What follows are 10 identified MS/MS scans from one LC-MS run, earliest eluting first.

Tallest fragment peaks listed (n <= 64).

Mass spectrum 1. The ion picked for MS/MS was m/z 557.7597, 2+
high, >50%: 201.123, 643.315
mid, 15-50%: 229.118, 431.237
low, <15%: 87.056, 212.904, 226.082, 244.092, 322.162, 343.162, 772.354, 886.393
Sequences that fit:
  DLNEPDAQGR 0.90
Peak identities: {"N immonium": 87.06, "a2": 201.12, "NE-H2O internal": 226.08, "b2": 229.12, "NE internal": 244.09, "y6 2+": 322.16, "b3": 343.16, "y4": 431.24, "y6": 643.32, "y7": 772.35, "y8": 886.39}

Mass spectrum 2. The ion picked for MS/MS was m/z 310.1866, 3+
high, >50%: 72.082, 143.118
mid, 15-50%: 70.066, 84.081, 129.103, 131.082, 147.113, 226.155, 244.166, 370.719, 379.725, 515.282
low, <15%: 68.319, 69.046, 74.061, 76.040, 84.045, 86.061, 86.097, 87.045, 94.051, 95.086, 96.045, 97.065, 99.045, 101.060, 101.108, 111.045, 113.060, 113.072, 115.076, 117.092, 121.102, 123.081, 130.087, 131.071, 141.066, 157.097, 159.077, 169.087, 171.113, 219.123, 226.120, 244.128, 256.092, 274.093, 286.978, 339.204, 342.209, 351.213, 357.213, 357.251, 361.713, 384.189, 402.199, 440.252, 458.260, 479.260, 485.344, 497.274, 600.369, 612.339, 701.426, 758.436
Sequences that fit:
  AVGTDKLPK 0.99
Peak identities: {"P immonium": 70.07, "V immonium": 72.08, "y1 2+": 74.06, "K-NH3 immonium": 84.08, "L/I immonium": 86.10, "K immonium": 101.11, "y1-H2O": 129.10, "y1-NH3": 130.09, "GT-CO internal": 131.08, "GT-H2O internal": 141.07, "a2": 143.12, "y1": 147.11, "VG internal": 157.10, "GT internal": 159.08, "b2": 171.11, "y2-H2O": 226.16, "DK internal": 244.13, "y2": 244.17, "y6-H2O 2+": 342.21, "y6 2+": 351.21, "DKL internal": 357.21, "y3": 357.25, "y7-H2O 2+": 370.72, "y7 2+": 379.73, "GTDK internal": 402.20, "TDKL internal": 458.26, "y4": 485.34, "y5": 600.37, "y6": 701.43, "y7": 758.44}

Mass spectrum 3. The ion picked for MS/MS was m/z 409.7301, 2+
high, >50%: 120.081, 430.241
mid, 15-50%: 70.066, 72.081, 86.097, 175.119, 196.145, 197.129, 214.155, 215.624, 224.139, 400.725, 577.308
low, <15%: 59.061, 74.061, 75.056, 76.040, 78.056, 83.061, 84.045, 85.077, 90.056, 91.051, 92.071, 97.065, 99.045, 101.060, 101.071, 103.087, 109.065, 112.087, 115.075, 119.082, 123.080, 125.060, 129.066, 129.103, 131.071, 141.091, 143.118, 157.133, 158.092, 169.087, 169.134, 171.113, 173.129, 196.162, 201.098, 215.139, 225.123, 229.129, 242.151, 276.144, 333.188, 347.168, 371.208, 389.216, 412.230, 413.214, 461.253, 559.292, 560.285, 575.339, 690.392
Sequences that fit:
  QLFPSAR 0.99
Peak identities: {"P immonium": 70.07, "Q-NH3 immonium": 84.05, "L/I immonium": 86.10, "a1": 101.07, "R-NH3 immonium": 112.09, "F immonium": 120.08, "y1-NH3": 158.09, "y1": 175.12, "a2": 214.16, "y4 2+": 215.62, "b2-H2O": 224.14, "b2-NH3": 225.12, "y2-NH3": 229.13, "b2": 242.15, "y3": 333.19, "b3-H2O": 371.21, "b3": 389.22, "prec-H2O 2+": 400.73, "y4-H2O": 412.23, "y4-NH3": 413.21, "y4": 430.24, "y5-NH3": 560.29, "y5": 577.31, "y6": 690.39}

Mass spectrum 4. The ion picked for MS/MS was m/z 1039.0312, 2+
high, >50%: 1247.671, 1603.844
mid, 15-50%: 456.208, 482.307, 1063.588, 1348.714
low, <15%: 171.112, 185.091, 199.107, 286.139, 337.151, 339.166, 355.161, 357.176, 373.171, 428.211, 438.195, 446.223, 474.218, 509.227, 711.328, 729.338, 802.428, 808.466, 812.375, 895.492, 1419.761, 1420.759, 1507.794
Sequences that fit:
  TPSSTPSATPSPASPSAAPPLR 0.99
Peak identities: {"a2": 171.11, "PS internal": 185.09, "b2": 199.11, "b3": 286.14, "b4-H2O": 355.16, "TPSA internal": 357.18, "b4": 373.17, "a5": 446.22, "b5-H2O": 456.21, "b5": 474.22, "y4": 482.31, "b8-H2O": 711.33, "b8": 729.34, "y17 2+": 802.43, "y8": 808.47, "b9-H2O": 812.38, "y9": 895.49, "y11": 1063.59, "y13": 1247.67, "y14": 1348.71, "y15": 1419.76, "y15 M+1": 1420.76, "y17": 1603.84}

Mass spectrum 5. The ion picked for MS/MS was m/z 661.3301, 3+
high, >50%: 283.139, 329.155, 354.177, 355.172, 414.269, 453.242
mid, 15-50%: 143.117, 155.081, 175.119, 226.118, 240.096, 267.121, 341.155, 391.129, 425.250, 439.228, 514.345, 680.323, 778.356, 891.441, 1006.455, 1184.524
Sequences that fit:
  AVPGQAVPQQDLDQM(+15.99)VNR 0.90
Peak identities: {"a2": 143.12, "y1": 175.12, "PGQ internal": 283.14, "PQQ internal": 354.18, "DQM(+15.99) internal": 391.13, "a5": 425.25, "b5": 453.24, "y11 2+": 680.32, "y6": 778.36, "y7": 891.44, "y8": 1006.46}

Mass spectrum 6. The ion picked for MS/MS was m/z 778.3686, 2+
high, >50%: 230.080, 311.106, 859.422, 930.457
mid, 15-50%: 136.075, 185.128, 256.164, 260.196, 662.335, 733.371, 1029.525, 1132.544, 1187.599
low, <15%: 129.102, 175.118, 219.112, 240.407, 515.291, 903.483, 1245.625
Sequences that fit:
  YM(+15.99)IDNGLASEADIK 0.90
Peak identities: {"y1-H2O": 129.10, "Y immonium": 136.08, "y2": 260.20, "b2": 311.11, "y6": 662.34, "y7": 733.37, "y9": 903.48, "y11": 1132.54, "y12": 1245.63}

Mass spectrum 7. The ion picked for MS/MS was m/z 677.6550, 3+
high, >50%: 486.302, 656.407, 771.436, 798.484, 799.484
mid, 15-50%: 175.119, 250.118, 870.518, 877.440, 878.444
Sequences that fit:
  NYSYVM(+15.99)ADNSVDGLPLTR 0.90
Peak identities: {"y1": 175.12, "a2": 250.12, "y4": 486.30, "y6": 656.41, "y7": 771.44, "y8": 870.52, "y16 2+": 877.44}

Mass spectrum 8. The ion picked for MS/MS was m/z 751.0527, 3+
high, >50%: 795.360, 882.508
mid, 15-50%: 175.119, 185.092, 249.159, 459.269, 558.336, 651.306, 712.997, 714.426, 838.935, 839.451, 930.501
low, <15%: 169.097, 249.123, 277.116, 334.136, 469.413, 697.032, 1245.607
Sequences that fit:
  FEGLQPPVNGGASDPAGVVGGVAR 0.90
Peak identities: {"PA internal": 169.10, "y1": 175.12, "a2": 249.12, "b2": 277.12, "b3": 334.14, "y5": 459.27, "y6": 558.34, "y8": 714.43, "y19 2+": 838.94, "y10": 882.51}

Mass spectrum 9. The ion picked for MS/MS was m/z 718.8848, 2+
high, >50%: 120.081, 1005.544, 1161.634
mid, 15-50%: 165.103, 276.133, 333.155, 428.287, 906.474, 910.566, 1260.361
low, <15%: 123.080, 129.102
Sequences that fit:
  FQGVVSQLFQQR 0.90
Peak identities: {"F immonium": 120.08, "b2": 276.13, "b3": 333.16, "y7": 906.47, "y8": 1005.54, "y10": 1161.63}

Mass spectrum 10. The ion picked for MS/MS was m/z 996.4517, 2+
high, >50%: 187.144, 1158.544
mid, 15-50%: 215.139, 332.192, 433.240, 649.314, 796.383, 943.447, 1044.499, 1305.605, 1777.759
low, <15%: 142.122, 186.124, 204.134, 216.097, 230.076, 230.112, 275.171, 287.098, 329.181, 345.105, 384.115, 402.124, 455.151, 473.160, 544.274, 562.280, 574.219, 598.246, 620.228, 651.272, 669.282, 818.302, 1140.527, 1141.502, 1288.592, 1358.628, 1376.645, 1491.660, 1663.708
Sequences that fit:
  TIGGGDDAFNTFFSETGAGK 0.99
Peak identities: {"y2-H2O": 186.12, "a2": 187.14, "y2": 204.13, "b2": 215.14, "NT internal": 216.10, "GGD internal": 230.08, "TGA internal": 230.11, "y3": 275.17, "GGGD internal": 287.10, "b4": 329.18, "y4": 332.19, "GGDD internal": 345.11, "y5": 433.24, "y6-H2O": 544.27, "y6": 562.28, "b7-H2O": 598.25, "y7": 649.31, "b8-H2O": 669.28, "y8": 796.38, "y9": 943.45, "y10": 1044.50, "y11-H2O": 1140.53, "y11-NH3": 1141.50, "y11": 1158.54, "y12-NH3": 1288.59, "y12": 1305.61, "y13-H2O": 1358.63, "y13": 1376.65, "y14": 1491.66, "y16": 1663.71, "y18": 1777.76}

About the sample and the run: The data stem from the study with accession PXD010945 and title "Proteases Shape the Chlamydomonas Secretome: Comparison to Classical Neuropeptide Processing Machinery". The sample derives from Chlamydomonas reinhardtii. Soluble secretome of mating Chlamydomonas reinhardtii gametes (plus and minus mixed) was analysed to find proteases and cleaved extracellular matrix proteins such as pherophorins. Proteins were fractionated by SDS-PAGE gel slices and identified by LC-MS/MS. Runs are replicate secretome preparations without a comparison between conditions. Recorded for this sample: material: soluble secretome of mating gametes; extract: SDS-PAGE gel slice, tryptic digest. The proteins were cleaved with trypsin. Measurements were performed with Orbitrap Fusion as the instrument.